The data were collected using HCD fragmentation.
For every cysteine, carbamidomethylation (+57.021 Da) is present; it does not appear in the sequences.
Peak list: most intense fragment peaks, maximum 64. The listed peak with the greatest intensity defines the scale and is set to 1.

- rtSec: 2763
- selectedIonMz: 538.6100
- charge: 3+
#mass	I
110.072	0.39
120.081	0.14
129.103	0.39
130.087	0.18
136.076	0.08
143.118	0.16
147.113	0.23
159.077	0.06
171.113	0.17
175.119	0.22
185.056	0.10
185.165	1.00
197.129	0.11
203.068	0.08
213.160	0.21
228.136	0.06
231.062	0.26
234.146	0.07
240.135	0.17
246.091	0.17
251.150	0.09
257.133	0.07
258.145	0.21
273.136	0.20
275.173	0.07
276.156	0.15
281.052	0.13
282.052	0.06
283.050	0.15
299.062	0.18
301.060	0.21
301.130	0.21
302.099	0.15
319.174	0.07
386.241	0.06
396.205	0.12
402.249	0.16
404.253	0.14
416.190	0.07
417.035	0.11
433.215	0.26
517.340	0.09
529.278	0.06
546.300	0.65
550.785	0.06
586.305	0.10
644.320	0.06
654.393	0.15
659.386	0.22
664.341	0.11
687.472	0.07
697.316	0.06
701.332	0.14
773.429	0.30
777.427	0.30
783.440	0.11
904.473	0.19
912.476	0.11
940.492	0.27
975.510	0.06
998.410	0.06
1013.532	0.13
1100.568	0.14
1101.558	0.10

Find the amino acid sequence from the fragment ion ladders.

Precursor record: m/z 538.6100 | charge 3+ | neutral mass 1612.808 Da.

The y ladder begins at 19.018 (water plus a proton) and is read from the C-terminus:
y1 147.113: +128.095 = K
y2 276.156: +129.043 = E
y3 404.253: +128.097 = K
y4 517.340: +113.087 = L/I
y5 654.393: +137.053 = H
y6 783.440: +129.047 = E
y7 912.476: +129.036 = E
y8 1013.532: +101.056 = T
y9 1100.568: +87.036 = S
MH+ exceeds the last y ion by 513.25, corresponding to an unread stretch

Reading, N- to C-terminus: <gap 513.25>STEEHLKEK (unresolved stretches are given as masses). Read L as L or I.

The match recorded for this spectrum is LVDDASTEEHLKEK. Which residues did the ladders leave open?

- LVDDA: calculated 513.243, observed 513.25
Peptide mass: 1612.794 Da (calculated).

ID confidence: highly likely, 90%
Peak identities:
147.11,y1
276.16,y2
404.25,y3
517.34,y4
654.39,y5
783.44,y6
912.48,y7
1013.53,y8
1100.57,y9
550.79,y9 2+
586.31,y10 2+
701.33,y12 2+
213.16,b2
129.10,y1-H2O
130.09,y1-NH3
258.15,y2-H2O
386.24,y3-H2O
185.17,a2
302.10,int. DDA
110.07,immonium H